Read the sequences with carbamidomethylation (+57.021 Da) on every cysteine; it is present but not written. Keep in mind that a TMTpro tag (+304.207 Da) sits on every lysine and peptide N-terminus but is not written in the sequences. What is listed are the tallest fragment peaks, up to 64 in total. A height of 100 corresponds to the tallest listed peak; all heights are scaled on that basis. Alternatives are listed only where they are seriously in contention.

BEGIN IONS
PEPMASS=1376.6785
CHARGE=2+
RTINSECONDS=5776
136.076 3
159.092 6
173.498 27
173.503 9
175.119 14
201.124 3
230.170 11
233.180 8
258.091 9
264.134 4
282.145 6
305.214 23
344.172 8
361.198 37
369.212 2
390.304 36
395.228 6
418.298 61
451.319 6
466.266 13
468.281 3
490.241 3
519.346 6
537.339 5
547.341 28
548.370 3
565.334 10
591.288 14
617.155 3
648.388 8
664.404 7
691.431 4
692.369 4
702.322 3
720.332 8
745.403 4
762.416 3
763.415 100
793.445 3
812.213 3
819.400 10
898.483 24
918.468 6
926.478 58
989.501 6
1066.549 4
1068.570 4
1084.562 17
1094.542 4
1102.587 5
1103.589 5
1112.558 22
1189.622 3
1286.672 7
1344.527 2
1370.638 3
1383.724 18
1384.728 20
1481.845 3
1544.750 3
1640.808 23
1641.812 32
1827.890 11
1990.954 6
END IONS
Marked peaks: 175.119: y1 | 361.198: y2 | 490.241: y3 | 591.288: y4 | 720.332: y5 | 819.400: y6 | 918.468: y7 | 989.501: y8 | 1102.587: y9 | 1189.622: y10 | 1286.672: y11 | 1383.724: y12 | 692.369: y12^2 | 1640.808: y14 | 418.298: b1 | 547.341: b2 | 648.388: b3 | 763.415: b4 | 926.478: b5 | 1112.558: b6 | 344.172: y2-NH3 | 702.322: y5-H2O | 745.403: b4-H2O | 1094.542: b6-H2O | 390.304: a1 | 519.346: a2 | 898.483: a5 | 1084.562: a6 | 201.124: SL internal | 258.091: PC internal | 264.134: PPS-H2O internal | 282.145: PPS internal | 369.212: PSLA internal | 395.228: PPSL internal | 466.266: PPSLA internal | 468.281: PSLAV internal | 565.334: PPSLAV internal | 136.076: Imm-Y | 159.092: Imm-W | 305.214: intact tag | 1103.589: y9 isotope | 1384.728: y12 isotope | 1641.812: y14 isotope
Assignment: IETDYWPCPPSLAVVETEWR - confident
Precursor error: -4.2 ppm
Share of listed intensity explained: 84%
Backbone bonds with an ion: 18 of 19
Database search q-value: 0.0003
Measured neutral mass: 2751.342 Da

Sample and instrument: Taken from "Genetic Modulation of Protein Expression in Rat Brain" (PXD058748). Derived from Rattus norvegicus. The sample: material: whole brain. Protein cleavage by trypsin. Setup: Orbitrap Fusion, HCD.